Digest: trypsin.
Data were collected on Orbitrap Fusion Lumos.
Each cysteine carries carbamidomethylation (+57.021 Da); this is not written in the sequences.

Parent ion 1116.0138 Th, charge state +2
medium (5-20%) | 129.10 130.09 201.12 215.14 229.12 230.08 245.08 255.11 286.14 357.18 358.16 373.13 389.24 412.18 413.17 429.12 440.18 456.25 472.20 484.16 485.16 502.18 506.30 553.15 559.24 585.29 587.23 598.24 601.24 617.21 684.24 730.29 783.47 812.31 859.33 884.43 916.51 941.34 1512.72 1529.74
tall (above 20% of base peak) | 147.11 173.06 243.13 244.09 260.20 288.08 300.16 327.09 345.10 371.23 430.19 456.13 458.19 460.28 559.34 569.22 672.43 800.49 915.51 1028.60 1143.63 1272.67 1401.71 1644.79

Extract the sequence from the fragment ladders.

Precursor record: m/z 1116.0138 | charge 2+ | neutral mass 2230.013 Da.

y series, C-terminal end first, starting from the mass of water plus a proton (19.018):
y1 147.11: +128.09 = K
y2 260.20: +113.09 = L/I
y3 389.24: +129.04 = E
y4 460.28: +71.04 = A
y5 559.34: +99.06 = V
y6 672.43: +113.09 = L/I
y7 800.49: +128.06 = Q
y8 915.51: +115.02 = D
y9 1028.60: +113.09 = L/I
y10 1143.63: +115.03 = D
y11 1272.67: +129.04 = E
y12 1401.71: +129.04 = E
y14 1644.79: +243.08 = perhaps D + Q, or E + N (order unknown)
Last y ion to whole peptide (MH+): 586.23 = a gap of unknown composition

The b ladder begins at 1.007 (a proton) and is read from the N-terminus:
b2 173.06: +172.05 = perhaps D + G (order unknown)
b3 230.08: +57.02 = G
b4 345.10: +115.02 = D
b5 458.19: +113.09 = L/I
b6 587.23: +129.04 = E

Putting the steps together: (172.05 Da)GDLE(243.08 Da)EEDLDQLVAELK. This is not a full sequence. L is written for L/I.

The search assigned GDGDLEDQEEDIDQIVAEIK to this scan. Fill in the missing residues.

The gap of 172.05 is GD, calculated 172.048.
The gap of 243.08 is DQ, calculated 243.086.
Its calculated mass is 2230.012 Da, and the precursor gives 2230.013.

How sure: 0.99
Peak labels: 129.10 is y1-H2O, 130.09 is y1-NH3, 147.11 is y1, 173.06 is b2, 201.12 is internal DL-CO, 215.14 is internal LE-CO, 229.12 is internal DL, 230.08 is b3, 243.13 is internal LE, 244.09 is internal DQ, 245.08 is internal ED, 260.20 is y2, 286.14 is internal GDL, 288.08 is internal DGD, 300.16 is internal VAE, 327.09 is b4-H2O, 345.10 is b4, 357.18 is internal IDQ, 358.16 is internal DLE, 371.23 is y3-H2O, 373.13 is internal EDQ, 389.24 is y3, 430.19 is a5, 440.18 is b5-H2O, 456.25 is internal DQIV, 458.19 is b5, 460.28 is y4, 472.20 is internal DIDQ, 502.18 is internal EDQE, 559.24 is a6, 559.34 is y5, 569.22 is b6-H2O, 587.23 is b6, 672.43 is y6, 684.24 is b7-H2O, 800.49 is y7, 812.31 is b8-H2O, 915.51 is y8, 941.34 is b9-H2O, 1028.60 is y9, 1143.63 is y10, 1272.67 is y11, 1401.71 is y12, 1644.79 is y14